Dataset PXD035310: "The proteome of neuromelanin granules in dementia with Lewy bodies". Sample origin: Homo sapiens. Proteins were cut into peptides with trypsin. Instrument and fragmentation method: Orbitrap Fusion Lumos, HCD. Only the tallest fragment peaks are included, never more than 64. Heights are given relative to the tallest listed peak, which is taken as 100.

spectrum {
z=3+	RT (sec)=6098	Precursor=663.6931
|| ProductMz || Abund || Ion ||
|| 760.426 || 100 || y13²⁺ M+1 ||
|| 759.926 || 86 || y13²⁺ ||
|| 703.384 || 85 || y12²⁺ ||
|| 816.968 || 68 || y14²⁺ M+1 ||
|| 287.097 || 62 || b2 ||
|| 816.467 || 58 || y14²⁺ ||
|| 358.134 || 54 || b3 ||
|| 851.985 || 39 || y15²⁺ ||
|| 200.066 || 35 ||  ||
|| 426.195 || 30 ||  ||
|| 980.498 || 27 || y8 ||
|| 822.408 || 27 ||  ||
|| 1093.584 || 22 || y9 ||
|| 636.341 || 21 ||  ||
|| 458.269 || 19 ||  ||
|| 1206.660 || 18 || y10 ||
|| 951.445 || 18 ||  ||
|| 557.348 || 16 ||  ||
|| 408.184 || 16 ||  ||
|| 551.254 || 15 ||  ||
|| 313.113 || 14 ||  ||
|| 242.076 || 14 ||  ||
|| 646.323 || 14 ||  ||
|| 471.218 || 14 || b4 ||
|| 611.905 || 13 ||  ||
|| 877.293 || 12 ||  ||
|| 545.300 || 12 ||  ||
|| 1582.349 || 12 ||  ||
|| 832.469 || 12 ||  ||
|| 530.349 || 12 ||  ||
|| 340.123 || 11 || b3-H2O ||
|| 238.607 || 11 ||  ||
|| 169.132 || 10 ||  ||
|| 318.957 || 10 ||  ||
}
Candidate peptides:
1. [Carbamidomethyl]-DNALLAQLIQDKLDAYK | outside chance
2. D[Carbamidomethyl]NALLAQLIQDKLDAYK | outside chance
Precursor neutral mass: 1988.057 Da